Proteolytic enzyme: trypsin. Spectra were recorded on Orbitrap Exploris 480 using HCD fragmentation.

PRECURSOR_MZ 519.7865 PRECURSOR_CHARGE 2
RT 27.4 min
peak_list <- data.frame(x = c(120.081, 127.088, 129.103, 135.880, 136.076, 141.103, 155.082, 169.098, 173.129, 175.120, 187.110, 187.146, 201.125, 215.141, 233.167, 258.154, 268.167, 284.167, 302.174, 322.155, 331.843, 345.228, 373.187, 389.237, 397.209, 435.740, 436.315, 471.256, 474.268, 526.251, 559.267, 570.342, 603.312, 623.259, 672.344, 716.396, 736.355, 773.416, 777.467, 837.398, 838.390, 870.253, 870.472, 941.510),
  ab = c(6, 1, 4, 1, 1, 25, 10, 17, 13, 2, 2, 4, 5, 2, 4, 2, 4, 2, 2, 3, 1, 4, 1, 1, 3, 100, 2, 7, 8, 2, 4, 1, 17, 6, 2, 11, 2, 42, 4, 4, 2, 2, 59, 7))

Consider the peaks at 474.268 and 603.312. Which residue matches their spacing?
The gap comes to 129.044. The residue that fits is glutamate (E), residue mass 129.043.

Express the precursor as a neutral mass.
1037.558 Da, from (m/z − 1.00728) × 2.

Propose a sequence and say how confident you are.
PAPGLEELGR
Conf.: 99%

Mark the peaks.
y1 +R at 175.120 | y3 +LG at 345.228 | y4 +E at 474.268 | y5 +E at 603.312 | y6 +L at 716.396 | y7 +G at 773.416 | y8 +P at 870.472 | y8 2+ at 435.740 | y9 +A at 941.510 | y9 2+ at 471.256 | b2 +PA at 169.098 | a2 at 141.103 | int PG-CO at 127.088 | int PG at 155.082 | int PGL at 268.167 | int PGLE at 397.209 | int PGLEE at 526.251

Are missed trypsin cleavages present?
None present.